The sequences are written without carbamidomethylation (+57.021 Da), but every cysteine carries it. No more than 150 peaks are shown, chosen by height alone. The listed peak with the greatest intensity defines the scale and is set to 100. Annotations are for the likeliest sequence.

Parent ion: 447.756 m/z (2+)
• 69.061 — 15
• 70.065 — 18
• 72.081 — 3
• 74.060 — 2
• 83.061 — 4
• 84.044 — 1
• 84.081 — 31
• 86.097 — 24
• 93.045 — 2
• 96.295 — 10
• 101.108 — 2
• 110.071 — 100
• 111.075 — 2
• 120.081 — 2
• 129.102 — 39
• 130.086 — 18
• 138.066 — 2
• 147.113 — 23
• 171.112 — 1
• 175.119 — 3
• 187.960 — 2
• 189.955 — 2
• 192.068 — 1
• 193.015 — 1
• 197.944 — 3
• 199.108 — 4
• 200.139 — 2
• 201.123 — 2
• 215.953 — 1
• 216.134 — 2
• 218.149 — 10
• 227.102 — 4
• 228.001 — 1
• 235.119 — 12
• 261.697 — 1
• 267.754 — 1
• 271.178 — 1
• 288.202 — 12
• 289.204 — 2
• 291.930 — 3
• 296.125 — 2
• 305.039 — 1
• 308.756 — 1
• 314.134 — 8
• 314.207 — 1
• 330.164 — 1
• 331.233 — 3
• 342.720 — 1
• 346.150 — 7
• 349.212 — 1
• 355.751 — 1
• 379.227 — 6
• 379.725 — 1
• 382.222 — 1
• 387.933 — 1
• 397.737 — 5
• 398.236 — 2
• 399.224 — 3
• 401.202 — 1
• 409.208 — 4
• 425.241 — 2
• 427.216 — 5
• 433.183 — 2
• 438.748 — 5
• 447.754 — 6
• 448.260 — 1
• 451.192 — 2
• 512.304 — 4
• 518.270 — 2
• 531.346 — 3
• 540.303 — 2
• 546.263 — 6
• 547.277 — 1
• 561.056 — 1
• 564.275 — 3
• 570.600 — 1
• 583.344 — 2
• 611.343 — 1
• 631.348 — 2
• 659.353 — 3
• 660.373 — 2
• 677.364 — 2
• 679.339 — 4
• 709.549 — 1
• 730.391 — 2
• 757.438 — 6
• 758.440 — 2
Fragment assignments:
147.11 y1
218.15 y2
331.23 y3
531.35 y5
757.44 y7
379.23 y7 2+
235.12 b2
451.19 b4
564.28 b5
677.36 b6
129.10 y1-H2O
130.09 y1-NH3
200.14 y2-H2O
201.12 y2-NH3
314.21 y3-NH3
346.15 b3-H2O
433.18 b4-H2O
546.26 b5-H2O
659.35 b6-H2O
730.39 b7-H2O
438.75 parent-H2O 2+
447.75 parent 2+
199.11 int. PE-CO
227.10 int. PE
296.13 int. PES-H2O
314.13 int. PES
330.16 int. ESL
427.22 int. PESL
540.30 int. PESLL
611.34 int. PESLLA
70.07 imm. P
84.04 imm. E-H2O
84.08 imm. K-NH3
86.10 imm. L/I
101.11 imm. K
110.07 imm. H
111.08 imm. H iso1
379.73 y7 2+ iso1
448.26 parent 2+ iso1
758.44 y7 iso1
Matches:
- HPESLLAK (prob. 99%)
PTMs: none
Elemental formula: C40H67N11O12
Intensity explained: 75%
Protein match: Isoaspartyl dipeptidase (iadA, P39377)
Location: 112-119
Order taken from the database: none

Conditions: Origin (species): Escherichia coli. Digestion was done with trypsin. Tandem mass spectra were obtained on Q Exactive by means of HCD fragmentation.